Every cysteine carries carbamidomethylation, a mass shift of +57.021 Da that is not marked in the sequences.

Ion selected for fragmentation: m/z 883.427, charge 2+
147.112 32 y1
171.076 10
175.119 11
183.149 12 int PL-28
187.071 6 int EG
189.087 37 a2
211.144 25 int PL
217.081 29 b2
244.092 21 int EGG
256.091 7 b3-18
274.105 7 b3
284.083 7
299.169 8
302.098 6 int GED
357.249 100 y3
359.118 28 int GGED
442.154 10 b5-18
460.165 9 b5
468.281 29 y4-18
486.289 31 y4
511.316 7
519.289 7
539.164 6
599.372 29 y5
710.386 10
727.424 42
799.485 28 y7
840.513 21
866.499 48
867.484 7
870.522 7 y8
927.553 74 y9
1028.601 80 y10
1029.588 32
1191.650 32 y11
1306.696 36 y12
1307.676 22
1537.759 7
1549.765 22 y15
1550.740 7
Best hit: SEGGEDYTGATVIEPLK
Estimated probability: 99%
Chemical formula: C76H120N18O30 | Calculated mass: 1764.8418 Da | Share of listed intensity explained: 74% | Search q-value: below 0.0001 | Species: Homo sapiens | Order not shown by the fragments: S1-E2, G4-E5, T11-V12, P15-L16

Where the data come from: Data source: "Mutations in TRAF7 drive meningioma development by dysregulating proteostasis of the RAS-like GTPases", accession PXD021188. The biological source of the sample is Homo sapiens. Recorded for this sample: material: primary meningeal cells; extract: tryptic digest, total proteome. Peptides were produced with trypsin as the protease. Tandem mass spectra were obtained on Q Exactive HF.